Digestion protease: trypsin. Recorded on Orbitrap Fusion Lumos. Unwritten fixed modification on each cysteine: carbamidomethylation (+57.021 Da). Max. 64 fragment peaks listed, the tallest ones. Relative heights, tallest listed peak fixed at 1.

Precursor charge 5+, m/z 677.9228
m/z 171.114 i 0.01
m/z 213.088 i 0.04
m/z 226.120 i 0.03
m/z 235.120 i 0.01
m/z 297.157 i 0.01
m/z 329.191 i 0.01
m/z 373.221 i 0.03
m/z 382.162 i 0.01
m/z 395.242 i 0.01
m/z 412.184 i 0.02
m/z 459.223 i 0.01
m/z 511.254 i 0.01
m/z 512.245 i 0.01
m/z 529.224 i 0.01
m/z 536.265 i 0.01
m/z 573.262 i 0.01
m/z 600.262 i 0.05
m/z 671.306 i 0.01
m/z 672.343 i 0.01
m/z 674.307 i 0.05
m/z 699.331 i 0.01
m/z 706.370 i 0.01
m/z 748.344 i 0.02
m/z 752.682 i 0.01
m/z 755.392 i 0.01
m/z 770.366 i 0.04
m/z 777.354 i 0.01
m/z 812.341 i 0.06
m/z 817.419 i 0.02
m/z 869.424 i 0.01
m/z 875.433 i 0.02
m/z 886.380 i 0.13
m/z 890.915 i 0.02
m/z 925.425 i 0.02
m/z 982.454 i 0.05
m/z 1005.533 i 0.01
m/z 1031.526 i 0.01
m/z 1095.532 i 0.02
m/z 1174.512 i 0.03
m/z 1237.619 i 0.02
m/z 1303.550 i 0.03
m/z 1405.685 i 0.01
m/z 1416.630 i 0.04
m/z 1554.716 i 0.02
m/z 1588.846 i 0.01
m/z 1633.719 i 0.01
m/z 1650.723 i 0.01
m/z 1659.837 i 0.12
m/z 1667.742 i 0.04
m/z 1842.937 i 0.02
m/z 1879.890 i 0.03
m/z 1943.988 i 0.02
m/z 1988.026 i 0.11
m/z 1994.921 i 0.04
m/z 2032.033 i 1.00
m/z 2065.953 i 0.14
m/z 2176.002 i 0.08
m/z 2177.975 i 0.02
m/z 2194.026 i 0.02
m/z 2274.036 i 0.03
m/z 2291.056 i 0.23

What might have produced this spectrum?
{"AVPHM[Oxidation]FAPDIPQADVINHLECKPDTTHCR": 0.99}

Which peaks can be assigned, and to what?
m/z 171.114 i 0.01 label b2
m/z 213.088 i 0.04 label ?
m/z 226.120 i 0.03 label ?
m/z 235.120 i 0.01 label ?
m/z 297.157 i 0.01 label PQA internal
m/z 329.191 i 0.01 label ?
m/z 373.221 i 0.03 label ?
m/z 382.162 i 0.01 label ?
m/z 395.242 i 0.01 label ?
m/z 412.184 i 0.02 label PQAD internal
m/z 459.223 i 0.01 label ?
m/z 511.254 i 0.01 label PQADV internal
m/z 512.245 i 0.01 label ?
m/z 529.224 i 0.01 label PHM[Oxidation]F internal
m/z 536.265 i 0.01 label ?
m/z 573.262 i 0.01 label y4
m/z 600.262 i 0.05 label PHM[Oxidation]FA internal
m/z 671.306 i 0.01 label ?
m/z 672.343 i 0.01 label ?
m/z 674.307 i 0.05 label y5
m/z 699.331 i 0.01 label b6
m/z 706.370 i 0.01 label b7-CH4SO
m/z 748.344 i 0.02 label ?
m/z 752.682 i 0.01 label ?
m/z 755.392 i 0.01 label ?
m/z 770.366 i 0.04 label b7
m/z 777.354 i 0.01 label y12 2+
m/z 812.341 i 0.06 label ?
m/z 817.419 i 0.02 label ?
m/z 869.424 i 0.01 label ?
m/z 875.433 i 0.02 label ?
m/z 886.380 i 0.13 label y7
m/z 890.915 i 0.02 label y14 2+
m/z 925.425 i 0.02 label ?
m/z 982.454 i 0.05 label b9
m/z 1005.533 i 0.01 label ?
m/z 1031.526 i 0.01 label ?
m/z 1095.532 i 0.02 label b10
m/z 1174.512 i 0.03 label y9
m/z 1237.619 i 0.02 label ?
m/z 1303.550 i 0.03 label y10
m/z 1405.685 i 0.01 label ?
m/z 1416.630 i 0.04 label y11
m/z 1554.716 i 0.02 label ?
m/z 1588.846 i 0.01 label ?
m/z 1633.719 i 0.01 label ?
m/z 1650.723 i 0.01 label y13-NH3
m/z 1659.837 i 0.12 label ?
m/z 1667.742 i 0.04 label y13
m/z 1842.937 i 0.02 label ?
m/z 1879.890 i 0.03 label y15
m/z 1943.988 i 0.02 label ?
m/z 1988.026 i 0.11 label ?
m/z 1994.921 i 0.04 label y16
m/z 2032.033 i 1.00 label ?
m/z 2065.953 i 0.14 label y17
m/z 2176.002 i 0.08 label y18-H2O
m/z 2177.975 i 0.02 label ?
m/z 2194.026 i 0.02 label y18
m/z 2274.036 i 0.03 label y19-NH3
m/z 2291.056 i 0.23 label y19

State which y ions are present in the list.
y4, y5, y7, y9, y10, y11, y12, y13, y14, y15, y16, y17, y18 and y19.

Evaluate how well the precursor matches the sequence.
Calc. m/z 677.9233, error -0.8 ppm.

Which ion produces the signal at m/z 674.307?
At m/z 674.307: y5, corresponding to the last 5 residues (TTHCR), charge 1+.

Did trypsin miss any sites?
None.